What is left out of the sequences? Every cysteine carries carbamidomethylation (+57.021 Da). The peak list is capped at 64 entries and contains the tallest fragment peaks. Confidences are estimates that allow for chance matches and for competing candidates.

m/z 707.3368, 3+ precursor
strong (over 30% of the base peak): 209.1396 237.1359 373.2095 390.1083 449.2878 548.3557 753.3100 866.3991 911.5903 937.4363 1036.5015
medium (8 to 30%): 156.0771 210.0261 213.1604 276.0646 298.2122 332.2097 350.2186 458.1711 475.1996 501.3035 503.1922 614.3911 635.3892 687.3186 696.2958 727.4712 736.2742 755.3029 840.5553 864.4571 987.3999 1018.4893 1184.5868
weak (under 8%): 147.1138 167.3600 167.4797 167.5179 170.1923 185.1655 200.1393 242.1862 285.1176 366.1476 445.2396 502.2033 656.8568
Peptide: HVIVVSGDGDGFAIGGNHTMH
Confidence: 0.99
Mods: none
Molecular formula: C91H138N28O29S
Precursor mass error: -0.9 ppm
Intensity explained: 54%
Order not shown by the fragments: H1-V2, G7-G9, D10-G11, G16-M20
Peak assignments:
y1+ 156.0771
VI-CO internal 185.1655
a2+ 209.1396
VI internal 213.1604
b2+ 237.1359
b3-H2O+ 332.2097
b3+ 350.2186
b4+ 449.2878
b5+ 548.3557
b6+ 635.3892
y6+ 696.2958
y7+ 753.3100
b9+ 864.4571
y8+ 866.3991
y9+ 937.4363
b11-H2O+ 1018.4893
b11+ 1036.5015

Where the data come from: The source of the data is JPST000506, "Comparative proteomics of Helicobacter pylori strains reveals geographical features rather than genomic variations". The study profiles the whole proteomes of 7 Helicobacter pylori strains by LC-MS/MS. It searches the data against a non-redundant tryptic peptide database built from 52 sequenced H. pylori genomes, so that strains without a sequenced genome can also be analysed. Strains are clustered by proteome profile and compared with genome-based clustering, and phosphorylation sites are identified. Experimental condition: organism: Helicobacter pylori. The digest was prepared with trypsin.